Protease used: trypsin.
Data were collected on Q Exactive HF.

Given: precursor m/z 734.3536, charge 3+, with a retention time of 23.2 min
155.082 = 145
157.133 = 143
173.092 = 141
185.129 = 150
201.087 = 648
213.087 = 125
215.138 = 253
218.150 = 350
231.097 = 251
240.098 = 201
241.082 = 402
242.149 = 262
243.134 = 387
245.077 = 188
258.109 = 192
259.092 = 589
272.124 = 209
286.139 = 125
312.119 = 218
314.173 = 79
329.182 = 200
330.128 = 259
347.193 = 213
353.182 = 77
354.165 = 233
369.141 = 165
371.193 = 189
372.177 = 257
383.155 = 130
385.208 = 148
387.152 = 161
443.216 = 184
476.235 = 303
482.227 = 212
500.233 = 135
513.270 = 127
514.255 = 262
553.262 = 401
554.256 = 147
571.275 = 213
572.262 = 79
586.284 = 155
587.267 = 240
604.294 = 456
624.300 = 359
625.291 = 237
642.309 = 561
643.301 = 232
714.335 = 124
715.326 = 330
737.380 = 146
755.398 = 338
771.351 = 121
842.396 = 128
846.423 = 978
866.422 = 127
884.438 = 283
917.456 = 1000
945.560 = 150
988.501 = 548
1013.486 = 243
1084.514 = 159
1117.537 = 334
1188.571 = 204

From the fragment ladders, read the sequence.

The neutral mass calculated from the precursor m/z 734.3536 and charge 3+ is 2200.039 Da.

Stepping through the y ions from the C-terminus, beginning from water plus a proton (19.018):
y2 218.150: +199.132 = a gap, perhaps A + K
y3 347.193: +129.043 = E
y4 476.235: +129.042 = E
y5 604.294: +128.059 = Q
y7 846.423: +242.129 = a gap, perhaps E + L/I, or K + N
y8 917.456: +71.033 = A
y9 988.501: +71.045 = A
y10 1117.537: +129.036 = E
y11 1188.571: +71.034 = A
Gap from the last y ion to MH+: 1012.48 = an open gap

With a proton (1.007) as the starting point, the b ladder from the N-terminus reads:
b2 259.092: +258.085 = a gap consistent with E + E
b3 372.177: +113.085 = L/I
b4 500.233: +128.056 = Q
b5 571.275: +71.042 = A
b6 642.309: +71.034 = A
b7 755.398: +113.089 = L/I
b8 884.438: +129.040 = E
b9 1013.486: +129.048 = E
b10 1084.514: +71.028 = A

Putting the steps together: [gap 258.085]LQAALEEAEAA[gap 242.129]QEE[gap 199.132]. This is not a full sequence. Read L as L or I.

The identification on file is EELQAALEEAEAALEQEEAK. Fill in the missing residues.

258.085 = EE (calculated 258.085)
242.129 = LE (calculated 242.127)
199.132 = AK (calculated 199.132)
The peptide's calculated mass is 2200.038 Da.

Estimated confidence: confident, 99%
Assignments: 218.150 = y(2), 347.193 = y(3), 476.235 = y(4), 604.294 = y(5), 846.423 = y(7), 917.456 = y(8), 988.501 = y(9), 1117.537 = y(10), 1188.571 = y(11), 259.092 = b(2), 372.177 = b(3), 500.233 = b(4), 571.275 = b(5), 642.309 = b(6), 755.398 = b(7), 884.438 = b(8), 1013.486 = b(9), 1084.514 = b(10), 329.182 = y(3)-H2O, 586.284 = y(5)-H2O, 587.267 = y(5)-NH3, 715.326 = y(6)-H2O, 241.082 = b(2)-H2O, 354.165 = b(3)-H2O, 482.227 = b(4)-H2O, 553.262 = b(5)-H2O, 624.300 = b(6)-H2O, 625.291 = b(6)-NH3, 737.380 = b(7)-H2O, 866.422 = b(8)-H2O, 231.097 = a(2), 157.133 = int. AL-CO, 173.092 = int. EA-CO, 185.129 = int. AL, 201.087 = int. EA, 215.138 = int. EL-CO, 240.098 = int. EQ-H2O, 242.149 = int. LQ, 243.134 = int. EL, 258.109 = int. EQ, 272.124 = int. AEA, 312.119 = int. EEA-H2O, 314.173 = int. ALE, 330.128 = int. EEA, 353.182 = int. ELQ-H2O, 369.141 = int. EQE-H2O, 371.193 = int. ELQ, 385.208 = int. AALE, 387.152 = int. EQE, 443.216 = int. ALEE